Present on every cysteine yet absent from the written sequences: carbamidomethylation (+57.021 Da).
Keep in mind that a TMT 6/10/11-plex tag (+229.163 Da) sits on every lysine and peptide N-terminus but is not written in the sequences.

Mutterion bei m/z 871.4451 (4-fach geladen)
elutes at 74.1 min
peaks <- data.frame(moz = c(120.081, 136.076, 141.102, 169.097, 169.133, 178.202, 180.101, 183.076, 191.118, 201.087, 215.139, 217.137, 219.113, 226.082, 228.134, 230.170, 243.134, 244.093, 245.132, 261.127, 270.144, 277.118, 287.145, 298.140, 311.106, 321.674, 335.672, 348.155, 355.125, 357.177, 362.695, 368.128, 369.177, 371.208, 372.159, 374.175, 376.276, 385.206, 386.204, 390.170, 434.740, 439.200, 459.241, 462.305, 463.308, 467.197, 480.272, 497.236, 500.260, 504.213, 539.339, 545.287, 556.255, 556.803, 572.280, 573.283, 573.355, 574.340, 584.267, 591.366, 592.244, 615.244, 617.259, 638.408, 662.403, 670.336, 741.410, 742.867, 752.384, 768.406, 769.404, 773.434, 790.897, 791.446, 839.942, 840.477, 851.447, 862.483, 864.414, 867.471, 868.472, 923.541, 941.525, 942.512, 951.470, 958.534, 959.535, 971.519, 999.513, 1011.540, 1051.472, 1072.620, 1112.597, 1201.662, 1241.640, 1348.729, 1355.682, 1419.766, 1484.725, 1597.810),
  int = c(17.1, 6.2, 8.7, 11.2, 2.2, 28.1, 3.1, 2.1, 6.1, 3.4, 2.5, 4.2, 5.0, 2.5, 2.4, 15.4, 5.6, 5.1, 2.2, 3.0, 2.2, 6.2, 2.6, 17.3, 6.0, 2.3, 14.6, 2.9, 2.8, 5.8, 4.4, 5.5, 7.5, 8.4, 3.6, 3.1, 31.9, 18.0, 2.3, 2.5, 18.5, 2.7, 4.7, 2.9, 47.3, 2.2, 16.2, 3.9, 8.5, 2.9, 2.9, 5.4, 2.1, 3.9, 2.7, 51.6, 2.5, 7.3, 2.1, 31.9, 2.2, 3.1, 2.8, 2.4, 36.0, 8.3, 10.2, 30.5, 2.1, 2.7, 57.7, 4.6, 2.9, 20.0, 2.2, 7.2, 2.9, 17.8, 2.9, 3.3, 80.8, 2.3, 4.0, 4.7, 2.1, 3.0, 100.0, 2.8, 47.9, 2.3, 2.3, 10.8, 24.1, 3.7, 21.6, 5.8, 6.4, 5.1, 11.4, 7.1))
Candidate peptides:
- DNNPVVMLENELM(+15.99)YGVAFELPAEAQSK - 99%
PTMs: oxidation on M13
Molecular formula: C148[13C]8H246N34[15N]2O49S2
Cleavages seen: 22 of 26
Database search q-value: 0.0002
Source protein: Pyruvate dehydrogenase E1 component subunit beta, mitochondrial (Pdhb, Q9D051)
Residues: 193-219
Protein's organism: Mus musculus
What each peak is: {"imm F": 120.081, "imm Y": 136.076, "int(PA-28)": 141.102, "int(PA)": 169.097, "int(AE-18)": 183.076, "int(AF-28)": 191.118, "int(AE)": 201.087, "int(LE-28)": 215.139, "int(ML-28)": 217.137, "int(AF)": 219.113, "int(EN-18)": 226.082, "int(GVA)": 228.134, "intact tag": 230.170, "int(LE)": 243.134, "int(EN)": 244.093, "int(ML)": 245.132, "int(LM(+15.99))": 261.127, "int(FE)": 277.118, "int(PAE)": 298.140, "int(M(+15.99)Y)": 311.106, "int(AFE)": 348.155, "int(LEN)": 357.177, "int(M(+15.99)YG)": 368.128, "int(PAEA)": 369.177, "int(ELM(+15.99)-18)": 372.159, "int(MLE)": 374.175, "y1": 376.276, "int(ELM(+15.99))": 390.170, "b2": 459.241, "y2": 463.308, "int(M(+15.99)YGV)": 467.197, "y7^2": 480.272, "int(PAEAQ)": 497.236, "int(NELM(+15.99))": 504.213, "a3": 545.287, "b3-17": 556.255, "b3": 573.283, "y3-18": 573.355, "y3-17": 574.340, "int(PAEAQS)": 584.267, "y3": 591.366, "y4": 662.403, "b4": 670.336, "a5": 741.410, "b5-17": 752.384, "b5": 769.404, "y5-18": 773.434, "y5": 791.446, "a6": 840.477, "b6-17": 851.447, "y6": 862.483, "b6": 868.472, "y7-18": 941.525, "y7-17": 942.512, "y7": 959.535, "a7": 971.519, "b7": 999.513, "y8": 1072.620, "b8": 1112.597, "y9": 1201.662, "b9": 1241.640, "y10": 1348.729, "b10": 1355.682, "y11": 1419.766, "b11": 1484.725, "b12": 1597.810}

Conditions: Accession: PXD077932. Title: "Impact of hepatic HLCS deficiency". Sample from Mus musculus. Recorded for this sample: run type: fraction series; material: liver; genotype: Hlcs floxed; time: 24 h fasted; tmt mix: eGFP-injected control and iCre-injected Hlcs liver knockout; fraction: 1. Proteins were cut into peptides with trypsin. Acquired on Orbitrap Fusion Lumos with HCD.